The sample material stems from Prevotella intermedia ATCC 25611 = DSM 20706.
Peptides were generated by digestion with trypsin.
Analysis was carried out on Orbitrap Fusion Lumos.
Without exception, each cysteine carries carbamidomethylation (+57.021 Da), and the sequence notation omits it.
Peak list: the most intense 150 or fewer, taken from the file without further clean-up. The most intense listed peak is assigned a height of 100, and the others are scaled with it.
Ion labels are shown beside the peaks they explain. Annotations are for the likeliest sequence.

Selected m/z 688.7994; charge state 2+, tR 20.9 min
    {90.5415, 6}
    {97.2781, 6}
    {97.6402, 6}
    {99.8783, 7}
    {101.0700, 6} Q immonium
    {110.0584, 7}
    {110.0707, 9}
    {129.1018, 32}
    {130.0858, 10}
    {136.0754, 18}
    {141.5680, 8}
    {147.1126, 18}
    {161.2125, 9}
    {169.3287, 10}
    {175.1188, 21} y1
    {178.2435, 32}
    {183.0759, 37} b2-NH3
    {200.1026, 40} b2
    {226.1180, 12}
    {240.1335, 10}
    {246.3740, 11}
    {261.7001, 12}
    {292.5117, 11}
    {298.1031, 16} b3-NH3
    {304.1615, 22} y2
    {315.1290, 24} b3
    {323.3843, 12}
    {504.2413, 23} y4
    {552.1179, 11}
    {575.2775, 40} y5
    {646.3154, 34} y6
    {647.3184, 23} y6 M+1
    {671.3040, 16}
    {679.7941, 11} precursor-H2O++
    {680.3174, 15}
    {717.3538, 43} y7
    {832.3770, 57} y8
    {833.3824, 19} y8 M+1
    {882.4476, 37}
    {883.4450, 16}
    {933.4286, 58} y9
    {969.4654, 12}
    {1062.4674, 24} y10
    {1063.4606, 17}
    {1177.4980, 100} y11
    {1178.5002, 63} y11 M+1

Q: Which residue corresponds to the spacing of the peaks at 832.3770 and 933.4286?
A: Gap 101.0516: threonine (T), residue mass 101.0477.

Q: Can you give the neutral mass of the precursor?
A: 1375.584 Da [(m/z − 1.00728) × 2].

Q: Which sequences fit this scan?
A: AQDETDAAAAEER
How sure: confident, 99%

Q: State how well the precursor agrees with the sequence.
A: Calculation gives m/z 688.7999, hence an error of -0.7 ppm.